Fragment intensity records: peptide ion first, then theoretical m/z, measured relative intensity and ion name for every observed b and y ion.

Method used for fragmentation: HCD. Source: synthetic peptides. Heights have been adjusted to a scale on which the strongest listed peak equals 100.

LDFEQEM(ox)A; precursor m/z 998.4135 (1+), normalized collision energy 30
229.118 Th / 68.6 b2
237.090 Th / 100.0 y2
366.133 Th / 45.3 y3
376.187 Th / 95.4 b3
494.192 Th / 33.7 y4
505.229 Th / 81.4 b4
633.288 Th / 46.5 b5
762.330 Th / 51.2 b6

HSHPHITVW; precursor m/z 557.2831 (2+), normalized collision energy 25
205.097 Th / 46.5 y1
225.098 Th / 22.5 b2
298.638 Th / 16.9 b5 2+
304.166 Th / 33.8 y2
355.180 Th / 21.1 b6 2+
362.157 Th / 15.5 b3
405.213 Th / 7.0 y3
405.704 Th / 76.1 b7 2+
455.238 Th / 100.0 b8 2+
518.297 Th / 4.2 y4
596.269 Th / 18.3 b5
655.356 Th / 7.0 y5
709.353 Th / 38.0 b6
752.409 Th / 16.9 y6
810.401 Th / 16.9 b7
889.468 Th / 12.7 y7
909.469 Th / 25.3 b8
976.500 Th / 12.7 y8

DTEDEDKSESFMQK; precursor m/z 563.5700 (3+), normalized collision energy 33
147.113 Th / 47.2 y1
217.082 Th / 96.2 b2
275.171 Th / 32.1 y2
346.124 Th / 7.6 b3
406.212 Th / 39.6 y3
461.151 Th / 1.9 b4
492.745 Th / 24.5 y8 2+
550.258 Th / 32.1 y9 2+
553.280 Th / 24.5 y4
614.779 Th / 26.4 y10 2+
640.312 Th / 52.8 y5
672.293 Th / 98.1 y11 2+
736.814 Th / 100.0 y12 2+
769.355 Th / 24.5 y6
787.338 Th / 7.6 y13 2+
833.316 Th / 5.7 b7
856.387 Th / 66.0 y7
920.348 Th / 5.7 b8
984.482 Th / 11.3 y8
1049.391 Th / 5.7 b9
1099.509 Th / 9.4 y9
1228.551 Th / 1.9 y10

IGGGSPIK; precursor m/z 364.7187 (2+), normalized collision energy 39
147.113 Th / 54.0 y1
171.113 Th / 11.0 b2
260.197 Th / 26.0 y2
357.250 Th / 100.0 y3
372.188 Th / 1.0 b5
444.282 Th / 10.0 y4
469.241 Th / 8.0 b6
501.303 Th / 4.0 y5
558.325 Th / 11.0 y6
615.346 Th / 51.0 y7

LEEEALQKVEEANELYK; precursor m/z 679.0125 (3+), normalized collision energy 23
147.113 Th / 4.0 y1
243.134 Th / 46.0 b2
310.176 Th / 4.0 y2
372.177 Th / 7.0 b3
423.260 Th / 2.0 y3
471.251 Th / 6.0 b8 2+
501.219 Th / 5.0 b4
520.785 Th / 5.0 b9 2+
547.772 Th / 1.0 y9 2+
552.303 Th / 1.0 y4
572.256 Th / 5.0 b5
585.306 Th / 8.0 b10 2+
611.819 Th / 9.0 y10 2+
649.827 Th / 5.0 b11 2+
666.346 Th / 5.0 y5
675.849 Th / 9.0 y11 2+
685.340 Th / 7.0 b6
732.391 Th / 16.0 y12 2+
737.383 Th / 7.0 y6
742.367 Th / 1.0 b13 2+
767.909 Th / 22.0 y13 2+
806.889 Th / 2.0 b14 2+
813.399 Th / 6.0 b7
832.430 Th / 21.0 y14 2+
863.431 Th / 2.0 b15 2+
866.425 Th / 12.0 y7
896.952 Th / 100.0 y15 2+
941.494 Th / 4.0 b8
944.962 Th / 2.0 b16 2+
961.473 Th / 21.0 y16 2+
995.468 Th / 16.0 y8
1040.562 Th / 2.0 b9
1094.536 Th / 3.0 y9